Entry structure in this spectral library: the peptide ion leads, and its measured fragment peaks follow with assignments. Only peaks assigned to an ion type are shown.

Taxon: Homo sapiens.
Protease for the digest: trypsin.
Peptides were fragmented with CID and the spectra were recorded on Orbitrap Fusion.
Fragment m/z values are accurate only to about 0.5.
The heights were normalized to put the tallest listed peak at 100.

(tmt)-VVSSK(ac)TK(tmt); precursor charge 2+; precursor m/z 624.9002
301.27 26 a1+
329.28 53 b1+
376.28 26 y1+
400.33 9 a2+
428.30 43 b2+
477.26 28 y2+
515.36 19 b3+
602.35 31 b4+
615.91 80 p-H2O++
647.42 16 y3+
734.54 28 y4+
772.48 17 b5+
821.48 74 y5+
873.52 14 b6+
920.65 100 y6+
Confidence in the match: 99%

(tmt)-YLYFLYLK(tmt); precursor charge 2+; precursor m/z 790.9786
376.25 94 y1+
489.28 75 y2+
506.24 66 b2+
652.40 86 y3+
669.55 100 b3+
765.42 83 y4+
782.03 79 p-H2O++
816.49 86 b4+
912.59 81 y5+
929.56 74 b5+
1075.82 90 y6+
1092.63 44 b6+
1188.88 53 y7+
Confidence in the match: 99%

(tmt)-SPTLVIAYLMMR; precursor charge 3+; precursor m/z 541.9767
175.17 3 y1+
306.15 21 y2+
364.27 16 b5++
420.85 57 b6++
437.20 30 y3+
438.14 4 y3+ isotope
449.45 15 y7++
456.36 100 b7++
498.98 4 y8++
515.27 6 b3+
550.24 16 y4+
594.44 62 b9++
628.33 10 b4+
660.03 46 b10++
713.30 40 y5+
714.32 8 y5+ isotope
725.57 12 b11++
727.41 21 b5+
728.39 5 b5+ isotope
784.51 25 y6+
897.54 6 y7+
911.61 5 b7+
Confidence in the match: 99%

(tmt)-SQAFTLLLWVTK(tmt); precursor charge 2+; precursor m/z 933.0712
376.30 79 y1+
477.22 85 y2+
762.43 83 y4+
764.28 46 b5+
875.50 50 y5+
988.64 45 y6+
990.51 100 b7+
1103.57 65 b8+
1202.95 47 y8+
Confidence in the match: 99%